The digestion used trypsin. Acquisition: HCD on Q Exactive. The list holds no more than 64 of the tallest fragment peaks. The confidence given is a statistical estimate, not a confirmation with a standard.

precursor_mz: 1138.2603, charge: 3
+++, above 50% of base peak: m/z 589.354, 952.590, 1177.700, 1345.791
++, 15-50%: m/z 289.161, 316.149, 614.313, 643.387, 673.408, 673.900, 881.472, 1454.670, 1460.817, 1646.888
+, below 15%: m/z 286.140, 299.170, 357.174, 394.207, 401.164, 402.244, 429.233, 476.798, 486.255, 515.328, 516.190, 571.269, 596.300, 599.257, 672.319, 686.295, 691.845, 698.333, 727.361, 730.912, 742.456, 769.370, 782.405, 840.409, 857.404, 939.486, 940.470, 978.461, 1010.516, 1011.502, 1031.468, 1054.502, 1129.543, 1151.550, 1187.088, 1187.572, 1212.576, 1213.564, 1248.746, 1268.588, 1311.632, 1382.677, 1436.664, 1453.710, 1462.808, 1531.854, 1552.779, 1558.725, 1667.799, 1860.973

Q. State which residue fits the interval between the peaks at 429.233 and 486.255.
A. Gap: 57.022 | Match: glycine (G) | Residue mass: 57.021

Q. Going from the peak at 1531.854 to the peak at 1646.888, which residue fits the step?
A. The step is 115.034; aspartate (D) has residue mass 115.027 and matches it.

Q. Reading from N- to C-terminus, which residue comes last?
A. Arginine (R)

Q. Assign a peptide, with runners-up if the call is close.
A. SLDLGQPAVESDVAAVDVDADPAPQPLVQLLNR, probability 0.99

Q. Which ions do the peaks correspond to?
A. y12+ (1345.79), y8+ (952.59), y10+ (1177.70), y10++ (589.35), b6+ (614.31), y5+ (643.39), y13+ (1460.82), b9+ (881.47), y2+ (289.16), b3+ (316.15), y15+ (1646.89), y6+ (742.46), b16+ (1552.78), b6-H2O+ (596.30), y8++ (476.80), y3+ (402.24), b15+ (1453.71), y4+ (515.33), b14+ (1382.68), b13+ (1311.63), y11+ (1248.75), y17+ (1860.97), b10+ (1010.52), int PAPQ (394.21), int DLG (286.14), y13++ (730.91), y14+ (1531.85), b12+ (1212.58), b8+ (782.41), int DVAA (357.17), int DVDA (401.16), int LGQ (299.17), b5+ (486.26), b4+ (429.23), b17+ (1667.80)